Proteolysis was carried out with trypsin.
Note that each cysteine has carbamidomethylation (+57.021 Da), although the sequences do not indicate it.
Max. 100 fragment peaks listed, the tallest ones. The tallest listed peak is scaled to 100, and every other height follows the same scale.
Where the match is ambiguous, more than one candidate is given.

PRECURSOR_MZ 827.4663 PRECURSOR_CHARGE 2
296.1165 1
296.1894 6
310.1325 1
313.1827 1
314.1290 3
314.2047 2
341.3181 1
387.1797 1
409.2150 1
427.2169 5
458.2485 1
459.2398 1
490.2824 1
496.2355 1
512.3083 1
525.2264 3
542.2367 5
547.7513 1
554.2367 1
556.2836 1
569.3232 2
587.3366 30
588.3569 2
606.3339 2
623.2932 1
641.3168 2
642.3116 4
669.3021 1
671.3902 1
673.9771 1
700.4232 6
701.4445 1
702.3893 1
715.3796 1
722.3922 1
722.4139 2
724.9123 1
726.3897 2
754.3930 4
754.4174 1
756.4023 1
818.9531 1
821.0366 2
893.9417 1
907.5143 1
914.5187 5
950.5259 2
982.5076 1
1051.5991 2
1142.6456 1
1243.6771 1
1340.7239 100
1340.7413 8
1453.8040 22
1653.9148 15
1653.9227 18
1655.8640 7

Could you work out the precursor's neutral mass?
Subtract 1.00728 from the m/z and multiply the result by 2: 1652.918 Da.

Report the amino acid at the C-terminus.
Lysine, i.e. K.

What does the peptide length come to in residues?
A total of 15 residues.

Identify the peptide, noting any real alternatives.
VTIPTDLDVIPETLK [99%]

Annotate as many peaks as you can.
1340.72 y12, 587.34 y5, 1453.80 y13, 1653.92 prec, 700.42 y6, 914.52 y8, 427.22 internal IPTD, 722.41 b7-H2O, 641.32 internal PTDLDV, 569.32 y5-H2O, 314.20 b3, 512.31 b5, 1243.68 y11, 818.95 prec-NH3^2, 490.28 y4, 1142.65 y10

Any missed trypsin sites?
No, none.

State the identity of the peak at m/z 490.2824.
That's y4 at m/z 490.2824, in other words the last 4 residues (ETLK), charge 1+.

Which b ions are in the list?
b3 and b5.